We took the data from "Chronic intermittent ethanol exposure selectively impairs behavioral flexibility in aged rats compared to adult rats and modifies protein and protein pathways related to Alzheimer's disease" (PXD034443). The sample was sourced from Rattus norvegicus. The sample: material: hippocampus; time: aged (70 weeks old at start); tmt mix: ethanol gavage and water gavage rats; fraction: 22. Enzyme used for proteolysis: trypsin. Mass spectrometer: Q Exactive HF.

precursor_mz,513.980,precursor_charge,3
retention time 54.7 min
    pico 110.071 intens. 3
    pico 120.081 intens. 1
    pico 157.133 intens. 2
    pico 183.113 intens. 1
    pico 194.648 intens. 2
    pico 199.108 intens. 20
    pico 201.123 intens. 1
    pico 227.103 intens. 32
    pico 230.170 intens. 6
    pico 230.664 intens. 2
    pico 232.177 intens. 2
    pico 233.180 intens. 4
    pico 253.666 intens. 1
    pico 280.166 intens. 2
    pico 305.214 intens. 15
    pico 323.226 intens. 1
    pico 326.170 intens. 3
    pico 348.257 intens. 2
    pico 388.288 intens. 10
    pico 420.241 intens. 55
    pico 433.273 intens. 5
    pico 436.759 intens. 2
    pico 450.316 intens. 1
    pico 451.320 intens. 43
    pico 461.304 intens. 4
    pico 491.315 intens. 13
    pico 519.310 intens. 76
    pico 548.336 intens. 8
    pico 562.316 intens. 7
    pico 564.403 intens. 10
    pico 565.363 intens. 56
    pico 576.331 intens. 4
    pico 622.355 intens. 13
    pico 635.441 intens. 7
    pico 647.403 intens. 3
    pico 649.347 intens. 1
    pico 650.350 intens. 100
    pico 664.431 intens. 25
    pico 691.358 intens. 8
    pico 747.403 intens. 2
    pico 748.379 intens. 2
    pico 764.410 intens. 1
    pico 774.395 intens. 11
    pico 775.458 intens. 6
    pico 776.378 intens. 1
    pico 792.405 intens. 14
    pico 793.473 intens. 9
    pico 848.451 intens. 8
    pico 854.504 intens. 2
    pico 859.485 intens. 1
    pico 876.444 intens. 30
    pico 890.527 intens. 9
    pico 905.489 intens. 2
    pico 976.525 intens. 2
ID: [TMTpro]-QEETLALK[TMTpro], 99%
Modifications: a TMTpro tag on the N-terminus and a TMTpro tag on K8
Molecular formula: C56[13C]14H120N12[15N]4O21
Explained intensity: 19%
Backbone bonds with an ion: 7 of 7
Protein: RNA helicase (Dhx57, A0A0G2JZH9)
Taxon: Rattus norvegicus
Observed mass: 1538.918 Da
Residues whose order the peaks leave open: none
Peak identities:
m/z 305.214: intact tag
m/z 433.273: b1
m/z 451.320: y1
m/z 562.316: b2
m/z 564.403: y2
m/z 635.441: y3
m/z 691.358: b3
m/z 764.410: a4
m/z 774.395: b4-H2O
m/z 792.405: b4
m/z 905.489: b5
m/z 976.525: b6